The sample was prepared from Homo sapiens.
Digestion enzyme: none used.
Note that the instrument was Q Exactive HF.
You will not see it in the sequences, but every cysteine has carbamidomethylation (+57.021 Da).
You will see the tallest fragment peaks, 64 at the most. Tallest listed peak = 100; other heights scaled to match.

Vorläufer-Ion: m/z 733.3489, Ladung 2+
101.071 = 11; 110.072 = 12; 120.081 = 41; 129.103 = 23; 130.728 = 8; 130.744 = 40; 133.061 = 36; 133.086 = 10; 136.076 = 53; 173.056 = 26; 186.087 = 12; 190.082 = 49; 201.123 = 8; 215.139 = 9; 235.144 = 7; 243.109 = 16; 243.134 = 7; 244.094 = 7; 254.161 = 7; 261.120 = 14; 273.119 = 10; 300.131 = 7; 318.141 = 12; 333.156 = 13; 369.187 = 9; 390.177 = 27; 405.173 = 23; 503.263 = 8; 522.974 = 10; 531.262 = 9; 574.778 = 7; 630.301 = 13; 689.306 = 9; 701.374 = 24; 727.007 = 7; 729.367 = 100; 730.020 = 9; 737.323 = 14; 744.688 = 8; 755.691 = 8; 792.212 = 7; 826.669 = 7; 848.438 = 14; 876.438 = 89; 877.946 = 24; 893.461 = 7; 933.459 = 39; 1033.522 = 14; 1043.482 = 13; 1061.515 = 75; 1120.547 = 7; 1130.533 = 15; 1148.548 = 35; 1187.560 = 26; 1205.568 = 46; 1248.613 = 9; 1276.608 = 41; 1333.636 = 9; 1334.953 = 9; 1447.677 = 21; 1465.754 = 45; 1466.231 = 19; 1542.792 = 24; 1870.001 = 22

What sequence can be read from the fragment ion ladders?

The precursor has m/z 733.3489 and charge 2+, which gives a neutral mass of 1464.683 Da.

In the y series, reading runs from the C-terminus and begins at water plus a proton (19.018):
y1 133.061: +114.043 = N
y2 190.082: +57.021 = G
y3 261.120: +71.038 = A
y4 318.141: +57.021 = G
y5 405.173: +87.032 = S
y(n) 737.323: +332.150 = an unassigned stretch
MH+ exceeds the last y ion by 728.37, corresponding to an unassigned stretch

b series, N-terminal residue first, counted from a proton (1.007):
b2 254.161: +253.154 = perhaps P + R (order unknown)
b3 369.187: +115.026 = D
b5 630.301: +261.114 = perhaps F + N (order unknown)
b6 729.367: +99.066 = V
b7 876.438: +147.071 = F
b8 933.459: +57.021 = G
b9 1061.515: +128.056 = Q
b10 1148.548: +87.033 = S
b11 1205.568: +57.020 = G
b12 1276.608: +71.040 = A
b13 1333.636: +57.028 = G
Last b ion to MH+ minus water: 114.04 = N

Sequence with mass gaps: [gap 253.154]D[gap 261.114]VFGQSGAGN.

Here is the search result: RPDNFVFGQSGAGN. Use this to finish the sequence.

RP accounts for the 253.154 gap (calc. 253.154).
NF accounts for the 261.114 gap (calc. 261.111).
The peptide's calculated mass is 1464.675 Da.

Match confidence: 0.90
Explained peaks: imm. Q = 101.071, imm. F = 120.081, y1 = 133.061, y2-NH3 = 173.056, internal-GQ = 186.087, y2 = 190.082, y3-H2O = 243.109, y3-NH3 = 244.094, b2 = 254.161, y3 = 261.120, internal-GQS = 273.119, y4-H2O = 300.131, y4 = 318.141, internal-FGQ = 333.156, b3 = 369.187, y5 = 405.173, b9++ = 531.262, b10++ = 574.778, b5 = 630.301, a6 = 701.374, b6 = 729.367, y8 = 737.323, a7 = 848.438, b7 = 876.438, b8 = 933.459, a9 = 1033.522, b9 = 1061.515, a10 = 1120.547, b10-H2O = 1130.533, b10 = 1148.548, b11-H2O = 1187.560, b11 = 1205.568, a12 = 1248.613, b12 = 1276.608, b13 = 1333.636